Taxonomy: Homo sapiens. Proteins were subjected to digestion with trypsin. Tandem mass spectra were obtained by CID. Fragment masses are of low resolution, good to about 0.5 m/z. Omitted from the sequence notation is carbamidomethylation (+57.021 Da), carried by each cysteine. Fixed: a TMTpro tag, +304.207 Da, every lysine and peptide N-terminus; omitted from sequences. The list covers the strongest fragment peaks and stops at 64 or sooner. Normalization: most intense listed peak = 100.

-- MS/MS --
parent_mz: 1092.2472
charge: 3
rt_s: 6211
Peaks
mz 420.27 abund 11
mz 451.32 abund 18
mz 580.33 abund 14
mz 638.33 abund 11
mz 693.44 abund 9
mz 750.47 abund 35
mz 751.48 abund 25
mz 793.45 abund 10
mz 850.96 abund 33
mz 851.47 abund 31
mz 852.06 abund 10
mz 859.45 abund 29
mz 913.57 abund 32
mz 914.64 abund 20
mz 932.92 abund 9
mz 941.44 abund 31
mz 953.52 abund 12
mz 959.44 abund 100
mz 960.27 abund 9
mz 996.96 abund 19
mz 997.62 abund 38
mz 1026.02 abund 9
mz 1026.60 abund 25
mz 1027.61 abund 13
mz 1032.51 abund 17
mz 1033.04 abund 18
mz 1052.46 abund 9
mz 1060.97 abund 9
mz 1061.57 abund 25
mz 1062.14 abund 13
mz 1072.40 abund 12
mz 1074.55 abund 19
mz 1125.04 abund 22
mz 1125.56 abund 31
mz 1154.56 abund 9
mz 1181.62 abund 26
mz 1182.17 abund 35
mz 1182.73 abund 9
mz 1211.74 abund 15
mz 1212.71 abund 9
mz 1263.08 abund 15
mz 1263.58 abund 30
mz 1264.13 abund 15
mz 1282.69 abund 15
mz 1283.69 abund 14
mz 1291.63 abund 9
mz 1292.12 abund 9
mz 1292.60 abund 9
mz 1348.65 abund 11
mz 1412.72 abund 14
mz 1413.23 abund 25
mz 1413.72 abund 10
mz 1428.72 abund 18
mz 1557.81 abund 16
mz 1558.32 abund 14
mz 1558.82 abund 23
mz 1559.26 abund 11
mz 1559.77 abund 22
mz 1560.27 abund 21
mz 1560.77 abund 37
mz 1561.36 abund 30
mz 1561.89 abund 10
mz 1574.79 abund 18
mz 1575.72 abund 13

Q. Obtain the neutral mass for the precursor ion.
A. 3273.720 Da, i.e. (m/z − 1.00728) × 3.

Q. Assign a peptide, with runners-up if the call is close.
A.
#1 DFQEETVKDYEAGQLYGLEK (prob. 99%)

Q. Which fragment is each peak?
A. b1+ at 420.27, y1+ at 451.32, y2+ at 580.33, y3+ at 693.44, y4+ at 750.47, b8++ at 793.45, b9++ at 850.96, y5+ at 913.57, y5+ isotope at 914.64, b10++ at 932.92, b5+ at 953.52, b11++ at 996.96, y6+ at 1026.60, y6+ isotope at 1027.61, b12++ at 1032.51, b13++ at 1060.97, b14++ at 1125.56, y7+ at 1154.56, b15++ at 1181.62, y8+ at 1211.74, y8+ isotope at 1212.71, b16++ at 1263.58, y9+ at 1282.69, y9+ isotope at 1283.69, b17++ at 1291.63, b18++ at 1348.65, b19++ at 1412.72, y19++ at 1428.72, y11-NH3+ or a8+ at 1557.81, y11+ at 1574.79, y11+ isotope at 1575.72

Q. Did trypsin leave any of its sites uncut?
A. Missed cleavages: 1; C-terminal to K8.